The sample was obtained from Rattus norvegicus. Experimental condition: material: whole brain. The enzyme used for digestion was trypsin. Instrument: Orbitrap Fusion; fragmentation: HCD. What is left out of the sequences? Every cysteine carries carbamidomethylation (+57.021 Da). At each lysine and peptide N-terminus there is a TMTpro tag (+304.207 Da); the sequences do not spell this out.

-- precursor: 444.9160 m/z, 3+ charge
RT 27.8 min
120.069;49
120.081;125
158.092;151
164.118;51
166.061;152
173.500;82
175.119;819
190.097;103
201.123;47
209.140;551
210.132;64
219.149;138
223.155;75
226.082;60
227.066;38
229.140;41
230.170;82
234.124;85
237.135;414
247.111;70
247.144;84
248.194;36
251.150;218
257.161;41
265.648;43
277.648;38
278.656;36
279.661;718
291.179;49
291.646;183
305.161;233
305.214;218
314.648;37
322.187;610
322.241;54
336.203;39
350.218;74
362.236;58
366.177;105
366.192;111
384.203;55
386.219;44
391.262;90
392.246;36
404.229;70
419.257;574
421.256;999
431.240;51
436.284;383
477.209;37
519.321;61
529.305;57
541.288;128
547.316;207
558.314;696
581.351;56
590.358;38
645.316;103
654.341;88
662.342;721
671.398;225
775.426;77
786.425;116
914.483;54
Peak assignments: 120.081 imm F | 158.092 y1-NH3 | 175.119 y1 | 209.140 internal HV-CO | 219.149 internal VF-CO | 223.155 internal IH-CO | 237.135 internal HV | 247.144 internal VF | 251.150 internal IH | 279.661 y4++ | 305.161 y2-NH3 | 305.214 tag ion | 322.187 y2 | 336.203 y5++ | 350.218 internal IHV | 366.177 internal DIH | 384.203 internal HVF | 391.262 a1 | 404.229 y3-NH3 | 419.257 b1 | 421.256 y3 | 519.321 a2 | 529.305 b2-H2O | 541.288 y4-NH3 | 547.316 b2 | 558.314 y4 | 645.316 b3-NH3 | 662.342 b3 | 671.398 y5 | 775.426 b4 | 786.425 y6 | 914.483 y7
Possible identities:
- NQDIHVFR 99%
Molecular formula: C53[13C]7H94N16[15N]2O16
Calculated mass: 1331.7271 Da
Error: -0.7 ppm
Share of listed intensity explained: 79%
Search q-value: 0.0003
Observed mass: 1331.726 Da
Order not shown by the fragments: none